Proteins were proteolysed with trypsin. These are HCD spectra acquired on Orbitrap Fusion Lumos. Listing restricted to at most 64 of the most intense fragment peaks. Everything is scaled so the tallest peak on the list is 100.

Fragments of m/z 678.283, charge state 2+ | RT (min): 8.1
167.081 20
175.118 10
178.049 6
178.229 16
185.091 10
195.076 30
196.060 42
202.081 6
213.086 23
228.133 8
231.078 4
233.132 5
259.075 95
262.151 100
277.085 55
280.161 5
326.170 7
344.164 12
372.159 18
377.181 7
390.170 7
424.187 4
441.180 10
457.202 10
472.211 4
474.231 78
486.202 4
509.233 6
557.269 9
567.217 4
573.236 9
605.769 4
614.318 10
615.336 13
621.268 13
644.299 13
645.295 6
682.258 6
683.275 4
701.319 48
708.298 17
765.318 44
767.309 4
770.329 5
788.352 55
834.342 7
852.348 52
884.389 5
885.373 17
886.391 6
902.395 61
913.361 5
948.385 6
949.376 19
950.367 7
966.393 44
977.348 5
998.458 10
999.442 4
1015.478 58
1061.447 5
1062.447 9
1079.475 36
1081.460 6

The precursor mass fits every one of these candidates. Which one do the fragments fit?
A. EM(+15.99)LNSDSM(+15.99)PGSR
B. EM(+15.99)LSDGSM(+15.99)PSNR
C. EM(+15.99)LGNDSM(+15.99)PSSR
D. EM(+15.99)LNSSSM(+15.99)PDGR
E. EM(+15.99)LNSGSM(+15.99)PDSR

Option E. How many b and y ions does each candidate match? 8 for A, 5 for B, 6 for C, 7 for D and 12 for E.

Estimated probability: 99%
Peaks accounted for:
y1 175.118
NS internal 202.081
b2-CH4SO 213.086
LN internal 228.133
b2-H2O 259.075
y2 262.151
b2 277.085
b3-CH4SO 326.170
b3-H2O 372.159
y3 377.181
b3 390.170
y4-NH3 457.202
y4 474.231
b4-H2O 486.202
y5-CH4SO 557.269
b5-H2O 573.236
y5 621.268
y6-CH4SO 644.299
y7-CH4SO 701.319
y6 708.298
y7 765.318
y8-CH4SO 788.352
y8-H2O 834.342
y8 852.348
y9-CH4SO 902.395
y9-H2O 948.385
y9-NH3 949.376
y9 966.393
y10-CH4SO 1015.478
y10-NH3 1062.447
y10 1079.475